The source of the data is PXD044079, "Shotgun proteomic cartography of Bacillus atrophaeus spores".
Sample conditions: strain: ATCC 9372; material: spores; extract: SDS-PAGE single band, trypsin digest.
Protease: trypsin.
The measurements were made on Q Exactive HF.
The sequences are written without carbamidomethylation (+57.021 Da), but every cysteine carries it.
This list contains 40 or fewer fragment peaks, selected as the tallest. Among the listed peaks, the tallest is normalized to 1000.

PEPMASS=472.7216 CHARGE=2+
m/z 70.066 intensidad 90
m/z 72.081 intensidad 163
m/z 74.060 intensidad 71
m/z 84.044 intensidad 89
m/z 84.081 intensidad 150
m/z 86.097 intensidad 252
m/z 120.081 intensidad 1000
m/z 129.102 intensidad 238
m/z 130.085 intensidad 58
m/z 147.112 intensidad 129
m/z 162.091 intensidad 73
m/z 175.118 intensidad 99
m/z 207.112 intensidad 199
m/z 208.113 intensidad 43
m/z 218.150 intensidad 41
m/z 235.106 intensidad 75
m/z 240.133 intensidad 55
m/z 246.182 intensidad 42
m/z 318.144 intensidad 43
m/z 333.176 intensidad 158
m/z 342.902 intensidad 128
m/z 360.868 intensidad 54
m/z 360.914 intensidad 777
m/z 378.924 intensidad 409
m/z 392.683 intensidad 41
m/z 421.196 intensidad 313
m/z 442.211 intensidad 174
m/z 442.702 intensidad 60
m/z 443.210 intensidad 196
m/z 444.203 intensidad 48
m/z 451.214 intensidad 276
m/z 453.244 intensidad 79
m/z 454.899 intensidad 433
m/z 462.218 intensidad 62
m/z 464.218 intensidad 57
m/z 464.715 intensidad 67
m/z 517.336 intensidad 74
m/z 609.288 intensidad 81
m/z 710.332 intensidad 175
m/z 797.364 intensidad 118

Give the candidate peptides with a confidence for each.
FSTFEGEK
ID confidence: 99%

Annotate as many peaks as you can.
120.081: immonium F | 129.102: y(1)-H2O | 207.112: a(2) | 710.332: y(6) | 333.176: y(3) | 84.081: immonium K-NH3 | 147.112: y(1) | 797.364: y(7) | 84.044: immonium E-H2O | 609.288: y(5) | 235.106: b(2) | 74.060: immonium T | 462.218: y(4) | 130.085: y(1)-NH3 | 444.203: y(4)-H2O | 318.144: b(3)-H2O

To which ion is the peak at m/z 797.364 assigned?
It is y(7) at m/z 797.364: the last 7 residues (STFEGEK), charge 1+.

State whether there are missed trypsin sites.
No.

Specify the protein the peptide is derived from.
Short chain dehydrogenase (BATR1942_13765, A0ABM5M0I0), residues 120 to 127.

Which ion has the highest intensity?
m/z 120.081 corresponds to immonium F, i.e. the immonium ion of phenylalanine.